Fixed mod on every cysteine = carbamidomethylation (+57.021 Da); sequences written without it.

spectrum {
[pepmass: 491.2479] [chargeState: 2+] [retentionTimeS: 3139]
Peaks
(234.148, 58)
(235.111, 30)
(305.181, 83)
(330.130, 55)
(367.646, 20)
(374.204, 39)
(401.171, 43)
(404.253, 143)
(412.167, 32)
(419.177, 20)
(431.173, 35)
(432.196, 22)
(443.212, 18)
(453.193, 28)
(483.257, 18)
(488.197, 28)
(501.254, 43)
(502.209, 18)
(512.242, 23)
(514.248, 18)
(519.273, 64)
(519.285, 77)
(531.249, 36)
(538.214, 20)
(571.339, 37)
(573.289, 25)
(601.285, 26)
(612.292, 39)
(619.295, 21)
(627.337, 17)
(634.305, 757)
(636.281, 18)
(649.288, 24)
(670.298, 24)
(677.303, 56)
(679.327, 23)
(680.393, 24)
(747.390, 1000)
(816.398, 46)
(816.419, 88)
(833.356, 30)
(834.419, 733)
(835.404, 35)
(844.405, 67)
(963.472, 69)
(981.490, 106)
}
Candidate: FSIDDVASK
Match probability: 99%
Modified residues: none
Formula: C43H68N10O16
Monoisotopic mass: 980.4815 Da
Precursor error: -0.2 ppm
Explained intensity: 77%
Bond coverage: 7 of 8
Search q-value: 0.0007
Termini: one end was not made by the enzyme
Residues the ladder does not order: S8-K9
Fragment assignments: y7 = 747.390, y6 = 634.305, y8 = 834.419, y4 = 404.253, p = 981.490, y8-18 = 816.419, y3 = 305.181, y5 = 519.273, y2 = 234.148, b6 = 677.303, int. DDV = 330.130, int. DDVA = 401.171, y7^2 = 374.204, b2 = 235.111, int. IDDV = 443.212

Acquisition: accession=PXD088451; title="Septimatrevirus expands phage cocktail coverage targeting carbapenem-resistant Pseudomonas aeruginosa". The proteins had been digested by trypsin. The mass spectrometer used for acquisition was timsTOF HT.